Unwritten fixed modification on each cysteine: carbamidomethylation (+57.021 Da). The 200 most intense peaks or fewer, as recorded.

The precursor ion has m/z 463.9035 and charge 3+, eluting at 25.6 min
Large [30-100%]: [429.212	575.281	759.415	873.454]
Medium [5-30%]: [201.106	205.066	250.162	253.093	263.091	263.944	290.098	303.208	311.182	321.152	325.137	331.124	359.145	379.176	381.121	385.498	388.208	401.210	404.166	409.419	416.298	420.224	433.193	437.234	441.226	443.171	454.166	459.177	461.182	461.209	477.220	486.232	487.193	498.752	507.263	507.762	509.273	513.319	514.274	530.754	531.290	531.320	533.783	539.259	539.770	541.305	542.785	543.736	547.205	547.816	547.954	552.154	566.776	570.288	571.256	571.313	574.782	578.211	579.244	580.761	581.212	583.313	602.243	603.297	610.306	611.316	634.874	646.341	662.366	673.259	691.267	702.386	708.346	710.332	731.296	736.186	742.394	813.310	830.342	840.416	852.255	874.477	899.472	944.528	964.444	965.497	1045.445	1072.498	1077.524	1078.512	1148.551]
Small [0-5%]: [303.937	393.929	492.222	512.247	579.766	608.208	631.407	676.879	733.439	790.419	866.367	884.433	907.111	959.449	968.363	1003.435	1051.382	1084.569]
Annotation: [(303.21, "y2+ +KR"), (416.30, "y3+ +L"), (531.32, "y4+ +D"), (662.37, "y5+ +M"), (759.42, "y6+ +P"), (873.45, "y7+ +N"), (437.23, "y7++"), (1077.52, "y9+ +GM[Oxidation]"), (539.26, "y9++"), (1148.55, "y10+ +A"), (574.78, "y10++"), (610.31, "y11++ +A"), (513.32, "y4-H2O+"), (742.39, "y6-NH3+"), (507.26, "y9-CH4SO++"), (530.75, "y9-NH3++"), (710.33, "b8-H2O+"), (507.76, "y9-CH4SO++ isotope")]
Best match: AVAAGM[Oxidation]NPMDLKR [0.99]
Molecular formula: C57H100N18O18S2
Calculated monoisotopic mass: 1388.6904 Da
Bond coverage: 9 of 12
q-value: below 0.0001
Precursor neutral mass: 1388.689 Da
Order not shown by the fragments: A1-V2, G5-M6, K12-R13

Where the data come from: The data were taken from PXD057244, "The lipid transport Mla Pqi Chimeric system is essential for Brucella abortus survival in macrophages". The biological source of the sample is Brucella abortus. Conditions of this sample: material: cell lysate; extract: Strep-tag affinity pull-down of MpcA (MagStrep XT beads). The sample was digested using trypsin. Tandem mass spectra were obtained on timsTOF Pro.